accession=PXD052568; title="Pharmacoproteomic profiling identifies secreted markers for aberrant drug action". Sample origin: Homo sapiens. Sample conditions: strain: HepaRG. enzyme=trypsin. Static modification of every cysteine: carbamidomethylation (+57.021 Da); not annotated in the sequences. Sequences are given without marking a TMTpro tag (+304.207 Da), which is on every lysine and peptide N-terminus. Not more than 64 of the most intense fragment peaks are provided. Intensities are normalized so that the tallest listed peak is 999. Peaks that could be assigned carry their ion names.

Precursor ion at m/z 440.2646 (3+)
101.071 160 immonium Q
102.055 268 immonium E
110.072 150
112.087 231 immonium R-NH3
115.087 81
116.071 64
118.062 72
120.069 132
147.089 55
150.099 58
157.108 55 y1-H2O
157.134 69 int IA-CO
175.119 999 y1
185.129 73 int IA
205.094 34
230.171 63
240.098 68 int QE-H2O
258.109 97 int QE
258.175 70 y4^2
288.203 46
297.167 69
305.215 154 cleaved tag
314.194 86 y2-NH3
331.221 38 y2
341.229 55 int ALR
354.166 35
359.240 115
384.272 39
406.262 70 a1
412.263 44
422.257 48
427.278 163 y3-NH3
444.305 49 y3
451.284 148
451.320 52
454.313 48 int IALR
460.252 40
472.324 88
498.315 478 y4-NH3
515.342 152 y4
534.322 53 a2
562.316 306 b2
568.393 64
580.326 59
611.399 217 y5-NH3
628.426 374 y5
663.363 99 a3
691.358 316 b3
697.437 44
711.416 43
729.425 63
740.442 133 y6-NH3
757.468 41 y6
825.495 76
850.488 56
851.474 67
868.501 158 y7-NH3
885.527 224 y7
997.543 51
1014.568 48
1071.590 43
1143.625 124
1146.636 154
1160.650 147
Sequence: EQEIALRR
Conf.: 0.99
PTMs: only the fixed ones
Molecular formula: C50[13C]7H100N16[15N]2O17
Precursor error: +2.3 ppm
Cleavages seen: 7 of 7
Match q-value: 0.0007
Organism: Homo sapiens
Measured neutral mass: 1317.772 Da